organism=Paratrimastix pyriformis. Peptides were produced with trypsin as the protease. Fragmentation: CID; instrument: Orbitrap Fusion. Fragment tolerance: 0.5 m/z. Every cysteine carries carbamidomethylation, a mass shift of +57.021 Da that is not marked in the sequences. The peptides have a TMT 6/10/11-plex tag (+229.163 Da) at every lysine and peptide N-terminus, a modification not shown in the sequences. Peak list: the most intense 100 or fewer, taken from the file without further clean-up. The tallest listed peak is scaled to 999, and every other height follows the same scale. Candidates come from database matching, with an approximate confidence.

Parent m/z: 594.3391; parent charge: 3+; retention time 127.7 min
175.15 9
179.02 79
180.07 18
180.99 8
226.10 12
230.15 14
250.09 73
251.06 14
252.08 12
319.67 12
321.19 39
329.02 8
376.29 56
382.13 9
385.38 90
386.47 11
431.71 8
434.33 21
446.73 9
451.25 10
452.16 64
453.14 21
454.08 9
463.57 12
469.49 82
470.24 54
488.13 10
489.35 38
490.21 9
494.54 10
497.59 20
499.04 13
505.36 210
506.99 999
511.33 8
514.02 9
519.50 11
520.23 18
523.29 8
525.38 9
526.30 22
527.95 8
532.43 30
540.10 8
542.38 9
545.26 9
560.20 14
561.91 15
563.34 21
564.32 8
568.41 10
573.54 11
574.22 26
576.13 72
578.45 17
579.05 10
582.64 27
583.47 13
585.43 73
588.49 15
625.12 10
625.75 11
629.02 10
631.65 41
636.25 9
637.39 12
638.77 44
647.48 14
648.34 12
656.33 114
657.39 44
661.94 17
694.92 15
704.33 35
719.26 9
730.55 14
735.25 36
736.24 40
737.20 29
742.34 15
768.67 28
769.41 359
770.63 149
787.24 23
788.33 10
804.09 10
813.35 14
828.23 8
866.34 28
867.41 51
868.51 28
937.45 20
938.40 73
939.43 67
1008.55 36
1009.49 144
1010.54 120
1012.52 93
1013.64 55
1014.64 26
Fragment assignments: 385.38 -> y7-H2O++ or b5++ | 506.99 -> y9++ | 532.43 -> y4 | 563.34 -> y10++ | 656.33 -> b4 | 657.39 -> b4 isotope | 769.41 -> b5 | 1012.52 -> y9 | 1013.64 -> y9 isotope
Peptide matches:
1) DPTLIPQGVVDELR	99%
Mods: only the fixed ones
Molecular formula: C76[13C]4H134N19[15N]O25
Calculated monoisotopic mass: 1779.9934 Da
Error: +1.2 ppm
Protein: Trehalase (PAPYR_6111, A0ABQ8UFV5)
Location: 607-620
Organism: Paratrimastix pyriformis
Measured neutral mass: 1779.995 Da
Order not fixed by the main ion series: D1-L4, P6-V10, D11-R14